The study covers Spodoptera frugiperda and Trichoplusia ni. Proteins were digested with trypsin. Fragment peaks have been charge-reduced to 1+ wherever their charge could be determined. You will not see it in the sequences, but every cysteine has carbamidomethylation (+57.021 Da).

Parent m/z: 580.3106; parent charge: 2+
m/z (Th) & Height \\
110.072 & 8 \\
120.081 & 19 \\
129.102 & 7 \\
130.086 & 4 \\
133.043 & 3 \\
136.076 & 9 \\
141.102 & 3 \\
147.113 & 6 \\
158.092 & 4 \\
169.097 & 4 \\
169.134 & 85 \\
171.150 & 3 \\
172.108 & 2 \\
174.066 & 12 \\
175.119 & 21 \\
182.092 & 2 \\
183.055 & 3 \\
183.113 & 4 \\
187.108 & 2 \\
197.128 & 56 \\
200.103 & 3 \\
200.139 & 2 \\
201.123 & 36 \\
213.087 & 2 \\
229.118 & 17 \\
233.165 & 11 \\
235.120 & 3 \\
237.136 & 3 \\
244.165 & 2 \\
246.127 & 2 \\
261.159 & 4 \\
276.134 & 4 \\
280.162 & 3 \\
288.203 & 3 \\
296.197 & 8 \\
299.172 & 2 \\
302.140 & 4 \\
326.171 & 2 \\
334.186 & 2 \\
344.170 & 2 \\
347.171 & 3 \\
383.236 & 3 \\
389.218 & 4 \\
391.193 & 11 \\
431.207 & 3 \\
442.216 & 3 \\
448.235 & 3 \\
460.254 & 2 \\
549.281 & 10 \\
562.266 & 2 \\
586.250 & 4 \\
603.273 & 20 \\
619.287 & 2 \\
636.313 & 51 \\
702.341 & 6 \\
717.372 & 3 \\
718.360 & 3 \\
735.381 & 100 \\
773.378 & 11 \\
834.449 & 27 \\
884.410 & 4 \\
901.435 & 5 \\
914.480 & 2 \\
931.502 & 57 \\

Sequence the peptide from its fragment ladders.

The precursor at m/z 580.3106, charge 2+, has a neutral mass of 1158.607 Da.

y series from the C-terminal end, starting value H2O + H+ (19.018):
y1 175.119: +156.101 = R
y2 288.203: +113.084 = L/I
y3 448.235: +160.032 = C(+57.02)
y4 549.281: +101.046 = T
y5 636.313: +87.032 = S
y6 735.381: +99.068 = V
y7 834.449: +99.068 = V
y8 931.502: +97.053 = P
MH+ exceeds the last y ion by 228.11, corresponding to a gap, perhaps D + L/I, or E + V, or M + P

b series (read from the N-terminus; start 1.007, a proton):
b2 229.118: +228.111 = a gap, perhaps D + L/I, or E + V, or M + P
b3 326.171: +97.053 = P

These singly charged ions give only part of the sequence: <228.111>PVVSTCLR. Leu and Ile weigh the same, so both are written L.

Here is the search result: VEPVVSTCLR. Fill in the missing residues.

VE weighs 228.111, for the gap of 228.111.
The whole peptide comes to 1158.607 Da, against 1158.607 measured.

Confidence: secure
Ions assigned:
133.043: imm. C(cam)
158.092: y1-NH3
169.097: internal VS-H2O
169.134: internal PV-CO
175.119: y1
187.108: internal VS
197.128: internal PV
201.123: a2
229.118: b2
288.203: y2
296.197: internal PVV
326.171: b3
431.207: y3-NH3
448.235: y3
549.281: y4
619.287: y5-NH3
636.313: y5
717.372: y6-H2O
718.360: y6-NH3
735.381: y6
834.449: y7
914.480: y8-NH3
931.502: y8